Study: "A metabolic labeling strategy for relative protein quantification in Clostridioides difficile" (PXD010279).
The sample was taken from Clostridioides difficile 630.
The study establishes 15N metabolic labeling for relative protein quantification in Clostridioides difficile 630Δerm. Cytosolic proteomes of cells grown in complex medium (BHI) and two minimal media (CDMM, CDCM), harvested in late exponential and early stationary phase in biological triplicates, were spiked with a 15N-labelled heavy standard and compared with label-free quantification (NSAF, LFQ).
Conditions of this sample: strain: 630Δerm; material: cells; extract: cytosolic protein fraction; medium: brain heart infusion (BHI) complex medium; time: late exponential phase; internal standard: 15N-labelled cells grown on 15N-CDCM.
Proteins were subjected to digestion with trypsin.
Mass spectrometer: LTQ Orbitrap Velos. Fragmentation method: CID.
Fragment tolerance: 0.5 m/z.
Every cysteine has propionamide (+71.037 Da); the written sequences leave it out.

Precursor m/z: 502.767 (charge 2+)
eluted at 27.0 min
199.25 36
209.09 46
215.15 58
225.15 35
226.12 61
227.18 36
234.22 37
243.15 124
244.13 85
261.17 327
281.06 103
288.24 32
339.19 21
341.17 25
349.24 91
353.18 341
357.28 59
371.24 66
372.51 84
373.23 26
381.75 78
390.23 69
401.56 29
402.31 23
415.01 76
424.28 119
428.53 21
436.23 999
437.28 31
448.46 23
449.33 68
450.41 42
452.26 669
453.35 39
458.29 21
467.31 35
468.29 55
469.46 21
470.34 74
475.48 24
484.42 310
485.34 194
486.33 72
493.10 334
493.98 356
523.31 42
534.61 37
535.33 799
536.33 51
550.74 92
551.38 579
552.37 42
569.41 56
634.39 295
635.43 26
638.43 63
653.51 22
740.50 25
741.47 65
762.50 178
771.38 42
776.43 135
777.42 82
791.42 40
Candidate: EIQVVSDSK (99%)
Mods: none; Chemical formula: C42H73N11O17; Calculated monoisotopic mass: 1003.5186 Da; Share of listed intensity explained: 61%; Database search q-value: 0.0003; Observed mass: 1003.519 Da; Order not shown by the fragments: E1-I2, S8-K9
Assignments:
199.25 36 unknown
209.09 46 unknown
215.15 58 a2
225.15 35 b2-H2O
226.12 61 unknown
227.18 36 unknown
234.22 37 y2
243.15 124 b2
244.13 85 unknown
261.17 327 unknown
281.06 103 unknown
288.24 32 unknown
339.19 21 unknown
341.17 25 unknown
349.24 91 y3
353.18 341 b3-H2O
357.28 59 unknown
371.24 66 b3
372.51 84 unknown
373.23 26 unknown
381.75 78 unknown
390.23 69 unknown
401.56 29 unknown
402.31 23 unknown
415.01 76 unknown
424.28 119 unknown
428.53 21 unknown
436.23 999 y4
437.28 31 y4 isotope
448.46 23 unknown
449.33 68 unknown
450.41 42 unknown
452.26 669 b4-H2O
453.35 39 unknown
458.29 21 unknown
467.31 35 unknown
468.29 55 unknown
469.46 21 unknown
470.34 74 b4
475.48 24 unknown
484.42 310 unknown
485.34 194 unknown
486.33 72 unknown
493.10 334 unknown
493.98 356 precursor-H2O++
523.31 42 unknown
534.61 37 unknown
535.33 799 y5
536.33 51 y5 isotope
550.74 92 unknown
551.38 579 b5-H2O
552.37 42 unknown
569.41 56 b5
634.39 295 y6
635.43 26 y6 isotope
638.43 63 b6-H2O
653.51 22 unknown
740.50 25 unknown
741.47 65 unknown
762.50 178 y7
771.38 42 b7
776.43 135 unknown
777.42 82 unknown
791.42 40 unknown